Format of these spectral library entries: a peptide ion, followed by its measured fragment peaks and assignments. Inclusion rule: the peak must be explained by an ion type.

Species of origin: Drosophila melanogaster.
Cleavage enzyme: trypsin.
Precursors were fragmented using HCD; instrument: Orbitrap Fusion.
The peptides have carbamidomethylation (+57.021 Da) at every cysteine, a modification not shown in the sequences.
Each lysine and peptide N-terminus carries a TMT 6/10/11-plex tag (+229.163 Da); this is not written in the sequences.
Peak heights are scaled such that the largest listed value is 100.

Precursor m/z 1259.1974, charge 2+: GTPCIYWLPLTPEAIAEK
230.170 77 tag ion
287.191 29 b1
376.275 80 y1
388.239 64 b2
576.355 41 y3
645.324 33 b4
730.411 36 a5
758.406 36 b5
921.471 100 b6
986.573 84 y7
1107.548 48 b7
1220.636 28 b8
1297.755 88 y10
How sure: high

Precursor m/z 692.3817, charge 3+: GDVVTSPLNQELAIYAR
136.076 12 imm Y
175.119 34 y1
183.149 33 int. PL-CO
211.144 15 int. PL
229.129 12 y2-NH3
230.170 30 tag ion
325.187 15 int. PLN
392.192 11 y3-NH3
402.217 52 b2
409.219 23 y3
473.292 14 a3
501.286 100 b3
522.302 19 y4
572.361 14 a4
593.346 94 y5
600.355 67 b4
683.392 34 b5-H2O
701.403 31 b5
706.423 48 y6
760.439 11 a6
770.423 57 b6-H2O
788.434 55 b6
835.466 32 y7
963.524 21 y8
1060.543 14 y9-NH3
1077.567 43 y9
1190.653 12 y10
How sure: high

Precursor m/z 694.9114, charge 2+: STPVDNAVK
230.170 100 tag ion
289.206 14 a1
317.202 47 b1
376.275 65 y1
390.254 37 a2
400.239 8 b2-H2O
418.249 44 b2
475.343 28 y2
497.235 7 int. PVDNA
546.381 15 y3
586.377 7 a4
614.373 9 b4
660.423 47 y4
685.906 12 precursor-H2O++
729.397 47 b5
775.450 20 y5
843.440 18 b6
874.520 7 y6
886.485 10 a7
914.476 25 b7
971.571 49 y7
1013.546 16 b8
1072.620 8 y8
How sure: high